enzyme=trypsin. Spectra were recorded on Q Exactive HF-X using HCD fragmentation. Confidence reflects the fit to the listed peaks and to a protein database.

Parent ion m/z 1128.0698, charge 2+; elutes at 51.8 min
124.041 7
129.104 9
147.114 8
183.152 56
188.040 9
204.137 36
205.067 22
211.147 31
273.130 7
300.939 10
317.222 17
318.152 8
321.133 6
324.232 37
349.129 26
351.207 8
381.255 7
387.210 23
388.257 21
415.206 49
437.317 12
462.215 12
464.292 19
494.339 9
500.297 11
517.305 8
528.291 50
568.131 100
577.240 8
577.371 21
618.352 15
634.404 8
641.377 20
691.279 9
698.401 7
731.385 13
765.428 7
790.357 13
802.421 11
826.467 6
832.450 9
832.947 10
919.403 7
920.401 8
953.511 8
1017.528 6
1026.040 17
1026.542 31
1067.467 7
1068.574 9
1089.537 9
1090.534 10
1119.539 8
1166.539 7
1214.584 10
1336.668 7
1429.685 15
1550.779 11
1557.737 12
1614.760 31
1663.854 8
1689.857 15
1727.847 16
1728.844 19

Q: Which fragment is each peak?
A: 147.114 y_1 | 204.137 y_2 | 317.222 y_3 | 388.257 y_4 | 517.305 y_5 | 618.352 y_6 | 765.428 y_7 | 953.511 y_9 | 1214.584 y_11 | 1429.685 y_13 | 1557.737 y_15 | 1614.760 y_16 | 1727.847 y_17 | 1026.040 y_20^2 | 205.067 b_2 | 415.206 b_4 | 528.291 b_5 | 641.377 b_6 | 698.401 b_7 | 129.104 y_1-H2O | 1663.854 y_17-CH4SO | 1017.528 y_20-NH3^2 | 351.207 b_4-CH4SO | 464.292 b_5-CH4SO | 634.404 b_7-CH4SO | 387.210 a_4 | 500.297 a_5 | 324.232 int PII | 437.317 int PIIL | 494.339 int PIILG | 1026.542 y_20^2 13C | 1728.844 y_17 13C

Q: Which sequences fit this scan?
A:
  GM[Oxidation]PIILGGASQNM[Oxidation]STFTEAIGK [99%]

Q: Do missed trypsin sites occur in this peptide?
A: Zero.

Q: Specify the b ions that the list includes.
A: b2, b4, b5, b6 and b7.

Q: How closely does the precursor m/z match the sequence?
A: Error in ppm: +12.3 (calculated m/z 1128.0560).

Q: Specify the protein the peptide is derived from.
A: Bacterial archaeo-eukaryotic release factor family 6 domain-containing protein (C122C_0399, A0ABM9V5Q0, Leuconostoc gasicomitatum), residues 211 to 232; number of other genes with the same peptide: 1.